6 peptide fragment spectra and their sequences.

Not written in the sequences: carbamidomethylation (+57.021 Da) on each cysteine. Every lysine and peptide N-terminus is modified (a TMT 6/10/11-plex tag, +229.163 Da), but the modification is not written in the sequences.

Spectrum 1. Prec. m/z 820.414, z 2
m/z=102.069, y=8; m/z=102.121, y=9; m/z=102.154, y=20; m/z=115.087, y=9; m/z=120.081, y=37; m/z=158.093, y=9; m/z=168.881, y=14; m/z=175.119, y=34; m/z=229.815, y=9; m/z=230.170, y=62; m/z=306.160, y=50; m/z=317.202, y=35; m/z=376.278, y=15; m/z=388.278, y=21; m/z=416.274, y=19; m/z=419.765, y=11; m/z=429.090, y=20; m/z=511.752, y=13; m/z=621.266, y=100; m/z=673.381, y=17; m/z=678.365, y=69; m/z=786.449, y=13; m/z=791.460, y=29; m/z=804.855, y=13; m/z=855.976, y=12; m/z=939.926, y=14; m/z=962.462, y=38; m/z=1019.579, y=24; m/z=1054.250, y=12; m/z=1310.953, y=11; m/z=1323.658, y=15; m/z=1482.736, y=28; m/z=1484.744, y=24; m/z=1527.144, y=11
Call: SVFDILDGEEMR
Estimated probability: 99%
Share of listed intensity explained: 64%
Bond coverage: 7 of 11
Residues the ladder does not order: F3-D4, L6-D7, G8-E10
What each peak is: 120.081: F immonium, 158.093: y1-NH3, 175.119: y1, 230.170: cleaved tag, 306.160: y2, 317.202: b1, 388.278: a2, 416.274: b2, 621.266: y5, 678.365: b4, 791.460: b5, 962.462: y8, 1019.579: b7

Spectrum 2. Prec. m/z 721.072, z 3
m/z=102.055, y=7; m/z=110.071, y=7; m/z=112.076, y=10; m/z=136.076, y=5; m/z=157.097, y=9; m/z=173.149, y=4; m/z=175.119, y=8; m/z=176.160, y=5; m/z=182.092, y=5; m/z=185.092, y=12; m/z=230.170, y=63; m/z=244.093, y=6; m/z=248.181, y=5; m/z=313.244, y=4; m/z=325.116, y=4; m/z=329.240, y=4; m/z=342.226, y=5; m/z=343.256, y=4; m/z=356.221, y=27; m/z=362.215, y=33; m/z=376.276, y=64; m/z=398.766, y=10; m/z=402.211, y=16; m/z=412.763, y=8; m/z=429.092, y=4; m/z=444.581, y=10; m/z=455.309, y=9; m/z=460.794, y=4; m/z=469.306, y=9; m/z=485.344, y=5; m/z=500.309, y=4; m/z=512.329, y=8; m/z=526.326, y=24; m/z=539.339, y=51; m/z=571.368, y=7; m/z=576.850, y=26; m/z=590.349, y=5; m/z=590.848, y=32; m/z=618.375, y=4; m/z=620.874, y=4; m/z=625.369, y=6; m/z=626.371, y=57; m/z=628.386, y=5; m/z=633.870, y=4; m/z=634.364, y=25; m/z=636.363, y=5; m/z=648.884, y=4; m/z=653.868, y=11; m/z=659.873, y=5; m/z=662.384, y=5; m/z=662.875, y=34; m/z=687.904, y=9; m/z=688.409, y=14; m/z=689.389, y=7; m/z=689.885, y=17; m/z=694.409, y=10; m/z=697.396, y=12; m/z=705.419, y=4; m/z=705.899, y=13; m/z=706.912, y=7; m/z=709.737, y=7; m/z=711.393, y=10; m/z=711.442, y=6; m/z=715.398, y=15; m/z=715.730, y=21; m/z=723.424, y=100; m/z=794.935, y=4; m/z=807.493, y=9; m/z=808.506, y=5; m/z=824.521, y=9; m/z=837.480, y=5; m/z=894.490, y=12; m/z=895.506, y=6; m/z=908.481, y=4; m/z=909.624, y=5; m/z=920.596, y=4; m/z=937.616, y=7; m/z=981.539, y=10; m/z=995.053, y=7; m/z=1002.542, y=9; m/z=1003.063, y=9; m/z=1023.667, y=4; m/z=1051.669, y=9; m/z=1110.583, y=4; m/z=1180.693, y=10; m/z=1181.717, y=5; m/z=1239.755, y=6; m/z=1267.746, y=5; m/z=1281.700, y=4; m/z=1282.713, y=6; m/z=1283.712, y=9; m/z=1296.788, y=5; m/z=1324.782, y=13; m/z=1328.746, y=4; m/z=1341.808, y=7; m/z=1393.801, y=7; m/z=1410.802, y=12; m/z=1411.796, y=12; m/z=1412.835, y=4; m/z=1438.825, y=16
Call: VRPEIINESGNPSYK
Estimated probability: 99%
Share of listed intensity explained: 58%
Bond coverage: 13 of 14
Residues the ladder does not order: P3-E4
What each peak is: 102.055: E immonium, 136.076: Y immonium, 157.097: internal PS-CO, 185.092: internal PS, 230.170: cleaved tag, 244.093: internal NE, 329.240: b1, 356.221: b4++, 362.215: y4++, 376.276: y1, 412.763: b5++, 460.794: b6-NH3++, 469.306: b6++, 485.344: b2, 526.326: b7++, 539.339: y2, 590.848: b8++, 626.371: y3, 634.364: b9++, 653.868: b10-H2O++, 662.875: b10++, 694.409: b4-NH3, 705.419: y4-H2O, 711.442: b4, 715.398: prec-NH3+++, 715.730: prec-NH3+++ iso1, 723.424: y4, 807.493: b5-NH3, 824.521: b5, 894.490: y6, 908.481: y14-NH3++, 1180.693: b8

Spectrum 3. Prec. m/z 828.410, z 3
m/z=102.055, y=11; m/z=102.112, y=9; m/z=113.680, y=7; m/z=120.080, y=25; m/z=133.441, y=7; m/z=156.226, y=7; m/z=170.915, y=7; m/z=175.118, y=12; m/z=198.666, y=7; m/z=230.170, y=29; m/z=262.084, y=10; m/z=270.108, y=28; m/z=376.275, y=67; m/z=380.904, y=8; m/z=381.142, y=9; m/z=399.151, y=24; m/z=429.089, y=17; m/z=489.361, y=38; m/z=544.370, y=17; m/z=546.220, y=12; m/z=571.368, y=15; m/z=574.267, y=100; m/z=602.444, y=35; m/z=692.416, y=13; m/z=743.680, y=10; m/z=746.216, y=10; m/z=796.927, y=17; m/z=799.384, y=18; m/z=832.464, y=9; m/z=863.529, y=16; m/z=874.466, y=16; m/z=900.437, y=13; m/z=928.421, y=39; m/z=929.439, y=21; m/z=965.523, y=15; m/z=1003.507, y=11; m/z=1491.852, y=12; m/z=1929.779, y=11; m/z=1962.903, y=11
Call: GDGDPQEPGDEFFNM[Oxidation]LIK
Estimated probability: 90%
Share of listed intensity explained: 61%
Bond coverage: 7 of 17
Residues the ladder does not order: G1-D4, P5-Q6, P8-F13, N14-M15
What each peak is: 102.055: E immonium, 120.080: F immonium, 230.170: cleaved tag, 262.084: internal NM[Oxidation], 270.108: internal GDP, 376.275: y1, 399.151: internal EPGD, 489.361: y2, 546.220: internal PGDEF, 574.267: b4, 602.444: y3, 799.384: b6, 863.529: y5, 928.421: b7

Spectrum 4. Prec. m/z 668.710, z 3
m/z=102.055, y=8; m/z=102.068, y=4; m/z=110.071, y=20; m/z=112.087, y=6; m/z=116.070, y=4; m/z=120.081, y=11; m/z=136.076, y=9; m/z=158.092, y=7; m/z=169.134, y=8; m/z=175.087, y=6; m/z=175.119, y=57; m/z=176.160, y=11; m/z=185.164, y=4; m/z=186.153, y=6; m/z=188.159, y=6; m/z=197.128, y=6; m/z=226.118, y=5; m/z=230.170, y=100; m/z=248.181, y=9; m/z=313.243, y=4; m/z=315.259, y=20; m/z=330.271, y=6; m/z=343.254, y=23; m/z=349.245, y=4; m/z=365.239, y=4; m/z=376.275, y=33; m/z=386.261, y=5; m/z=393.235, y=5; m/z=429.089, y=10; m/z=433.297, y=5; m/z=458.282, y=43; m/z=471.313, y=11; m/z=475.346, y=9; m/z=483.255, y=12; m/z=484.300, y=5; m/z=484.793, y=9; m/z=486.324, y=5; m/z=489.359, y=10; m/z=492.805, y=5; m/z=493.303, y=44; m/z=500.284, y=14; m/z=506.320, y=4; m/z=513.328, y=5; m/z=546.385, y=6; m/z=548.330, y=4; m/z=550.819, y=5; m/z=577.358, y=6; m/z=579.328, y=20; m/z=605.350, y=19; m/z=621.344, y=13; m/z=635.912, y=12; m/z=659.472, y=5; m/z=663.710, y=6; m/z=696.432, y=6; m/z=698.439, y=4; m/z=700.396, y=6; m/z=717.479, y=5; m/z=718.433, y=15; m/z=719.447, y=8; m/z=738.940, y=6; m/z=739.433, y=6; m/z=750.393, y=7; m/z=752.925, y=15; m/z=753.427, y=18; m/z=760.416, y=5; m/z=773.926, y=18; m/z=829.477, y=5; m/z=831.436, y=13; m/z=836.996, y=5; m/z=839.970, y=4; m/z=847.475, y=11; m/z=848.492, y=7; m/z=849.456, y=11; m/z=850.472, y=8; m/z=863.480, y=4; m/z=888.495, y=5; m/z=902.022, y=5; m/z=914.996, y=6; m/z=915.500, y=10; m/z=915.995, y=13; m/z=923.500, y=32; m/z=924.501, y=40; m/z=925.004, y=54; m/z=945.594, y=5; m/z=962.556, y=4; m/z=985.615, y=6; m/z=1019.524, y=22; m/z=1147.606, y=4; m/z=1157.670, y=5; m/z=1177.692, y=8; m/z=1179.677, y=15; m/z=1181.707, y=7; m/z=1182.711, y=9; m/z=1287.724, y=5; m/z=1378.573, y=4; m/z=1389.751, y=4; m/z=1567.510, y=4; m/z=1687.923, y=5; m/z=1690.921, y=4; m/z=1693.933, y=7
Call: LDFLEGDQKPVER
Estimated probability: 99%
Share of listed intensity explained: 48%
Bond coverage: 9 of 12
Residues the ladder does not order: Q8-K9, P10-E12
What each peak is: 102.055: E immonium, 112.087: R-NH3 immonium, 120.081: F immonium, 158.092: y1-NH3, 175.119: y1, 230.170: cleaved tag, 315.259: a1, 343.254: b1, 458.282: b2, 483.255: y4-NH3, 484.300: y6-H2O++, 484.793: y6-NH3++, 493.303: y6++, 500.284: y4, 550.819: y7++, 577.358: a3, 579.328: y8++, 605.350: b3, 700.396: y10++, 718.433: b4, 752.925: b9++, 753.427: b9++ iso1, 773.926: y11++, 831.436: y12++, 847.475: b5, 915.500: b12++, 915.995: b12++ iso1, 1019.524: b7

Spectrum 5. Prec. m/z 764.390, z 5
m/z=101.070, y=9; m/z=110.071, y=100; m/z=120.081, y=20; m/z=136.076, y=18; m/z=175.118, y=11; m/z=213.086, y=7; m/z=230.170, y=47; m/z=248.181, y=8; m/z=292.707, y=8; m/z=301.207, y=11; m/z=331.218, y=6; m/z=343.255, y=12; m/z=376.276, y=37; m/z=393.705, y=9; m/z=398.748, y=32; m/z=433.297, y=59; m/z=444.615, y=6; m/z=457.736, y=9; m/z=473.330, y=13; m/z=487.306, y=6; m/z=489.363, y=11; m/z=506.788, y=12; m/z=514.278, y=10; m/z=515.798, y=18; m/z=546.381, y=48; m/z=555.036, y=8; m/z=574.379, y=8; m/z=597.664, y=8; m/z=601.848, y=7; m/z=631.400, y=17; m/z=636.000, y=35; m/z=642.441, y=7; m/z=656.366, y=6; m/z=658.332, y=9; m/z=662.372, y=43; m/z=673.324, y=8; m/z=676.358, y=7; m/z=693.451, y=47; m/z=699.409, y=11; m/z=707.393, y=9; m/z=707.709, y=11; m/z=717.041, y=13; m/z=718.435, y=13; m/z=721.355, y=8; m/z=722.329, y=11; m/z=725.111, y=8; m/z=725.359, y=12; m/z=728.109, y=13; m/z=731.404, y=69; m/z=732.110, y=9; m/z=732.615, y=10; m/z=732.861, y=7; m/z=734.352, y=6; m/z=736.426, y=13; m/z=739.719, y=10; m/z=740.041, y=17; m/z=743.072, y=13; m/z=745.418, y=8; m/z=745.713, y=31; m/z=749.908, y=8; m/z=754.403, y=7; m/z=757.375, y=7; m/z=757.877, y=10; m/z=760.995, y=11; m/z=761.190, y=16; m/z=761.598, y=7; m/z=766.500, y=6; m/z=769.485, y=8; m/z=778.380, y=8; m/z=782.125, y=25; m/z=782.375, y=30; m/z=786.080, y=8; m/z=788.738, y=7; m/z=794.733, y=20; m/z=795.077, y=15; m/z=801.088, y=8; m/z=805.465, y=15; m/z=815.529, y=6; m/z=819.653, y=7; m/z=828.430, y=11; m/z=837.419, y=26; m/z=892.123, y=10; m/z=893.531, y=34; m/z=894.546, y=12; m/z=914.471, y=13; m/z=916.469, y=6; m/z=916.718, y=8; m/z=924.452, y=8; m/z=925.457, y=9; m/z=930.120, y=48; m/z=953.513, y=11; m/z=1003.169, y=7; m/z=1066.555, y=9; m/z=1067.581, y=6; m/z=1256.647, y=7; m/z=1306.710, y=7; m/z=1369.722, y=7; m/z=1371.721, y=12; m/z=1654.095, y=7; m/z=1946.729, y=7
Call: VVRPDSELGERPPEDNQSFQYDHEAFLGK
Estimated probability: 99%
Share of listed intensity explained: 44%
Bond coverage: 15 of 28
Residues the ladder does not order: V1-R3, P4-D5, S6-E7, L8-E10, R11-E14, N16-S18, Y21-D22, E24-A25
What each peak is: 101.070: Q immonium, 110.071: H immonium, 120.081: F immonium, 136.076: Y immonium, 213.086: internal PD, 230.170: cleaved tag, 292.707: b3++, 376.276: y1, 398.748: b5++, 433.297: y2, 506.788: b7++, 515.798: y7++, 546.381: y3, 597.664: b14+++, 636.000: b15+++, 656.366: b10++, 693.451: y4, 745.713: b18+++, 794.733: b19+++, 837.419: b20+++, 893.531: y6, 930.120: b22+++

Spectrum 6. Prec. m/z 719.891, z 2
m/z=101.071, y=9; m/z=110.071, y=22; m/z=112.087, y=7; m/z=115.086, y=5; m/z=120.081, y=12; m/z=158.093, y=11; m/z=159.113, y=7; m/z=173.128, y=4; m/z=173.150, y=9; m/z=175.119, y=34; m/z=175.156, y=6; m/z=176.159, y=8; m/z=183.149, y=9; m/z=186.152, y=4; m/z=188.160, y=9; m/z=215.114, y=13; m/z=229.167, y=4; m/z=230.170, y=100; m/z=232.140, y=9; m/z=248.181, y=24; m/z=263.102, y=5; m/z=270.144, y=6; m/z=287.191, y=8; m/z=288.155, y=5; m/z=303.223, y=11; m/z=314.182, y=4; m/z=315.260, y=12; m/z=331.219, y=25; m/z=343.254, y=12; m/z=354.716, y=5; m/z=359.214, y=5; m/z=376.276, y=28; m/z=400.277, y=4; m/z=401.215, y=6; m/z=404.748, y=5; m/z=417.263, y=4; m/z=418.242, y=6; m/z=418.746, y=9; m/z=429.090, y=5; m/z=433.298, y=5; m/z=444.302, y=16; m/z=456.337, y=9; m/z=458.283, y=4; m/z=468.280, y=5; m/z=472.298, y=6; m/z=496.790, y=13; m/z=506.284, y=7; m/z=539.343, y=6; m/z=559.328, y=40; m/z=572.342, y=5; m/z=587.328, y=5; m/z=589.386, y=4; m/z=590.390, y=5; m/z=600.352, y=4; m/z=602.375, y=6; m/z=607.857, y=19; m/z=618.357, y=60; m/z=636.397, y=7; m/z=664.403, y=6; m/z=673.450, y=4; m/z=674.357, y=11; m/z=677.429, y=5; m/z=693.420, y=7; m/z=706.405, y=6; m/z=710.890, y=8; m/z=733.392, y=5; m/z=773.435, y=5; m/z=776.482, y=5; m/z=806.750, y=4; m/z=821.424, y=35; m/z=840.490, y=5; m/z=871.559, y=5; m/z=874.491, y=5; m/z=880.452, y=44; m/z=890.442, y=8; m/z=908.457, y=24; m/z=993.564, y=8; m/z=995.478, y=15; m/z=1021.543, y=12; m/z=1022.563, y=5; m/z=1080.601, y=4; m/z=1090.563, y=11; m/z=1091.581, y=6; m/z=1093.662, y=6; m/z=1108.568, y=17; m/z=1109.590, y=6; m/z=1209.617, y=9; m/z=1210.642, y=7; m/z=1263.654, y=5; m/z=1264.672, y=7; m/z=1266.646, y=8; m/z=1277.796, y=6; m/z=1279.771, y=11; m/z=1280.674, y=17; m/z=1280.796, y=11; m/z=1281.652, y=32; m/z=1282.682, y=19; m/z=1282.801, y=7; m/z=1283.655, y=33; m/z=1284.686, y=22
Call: TIDFDSLSVGR
Estimated probability: 99%
Share of listed intensity explained: 47%
Bond coverage: 10 of 10
Residues the ladder does not order: none
What each peak is: 112.087: R-NH3 immonium, 120.081: F immonium, 158.093: y1-NH3, 175.119: y1, 215.114: y2-NH3, 230.170: cleaved tag, 232.140: y2, 270.144: internal SLS-H2O, 288.155: internal SLS, 303.223: a1, 314.182: y3-NH3, 331.219: b1, 401.215: y4-NH3, 418.242: y4, 444.302: b2, 559.328: b3, 600.352: y6-H2O, 618.357: y6, 706.405: b4, 710.890: prec-H2O++, 821.424: b5, 880.452: y8, 890.442: b6-H2O, 908.457: b6, 995.478: y9, 1021.543: b7, 1090.563: b8-H2O, 1108.568: b8, 1264.672: b10

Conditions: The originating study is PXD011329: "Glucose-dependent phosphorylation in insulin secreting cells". The sample under study is from Rattus norvegicus. The digest was prepared with trypsin. Instrument of acquisition: LTQ Orbitrap Elite.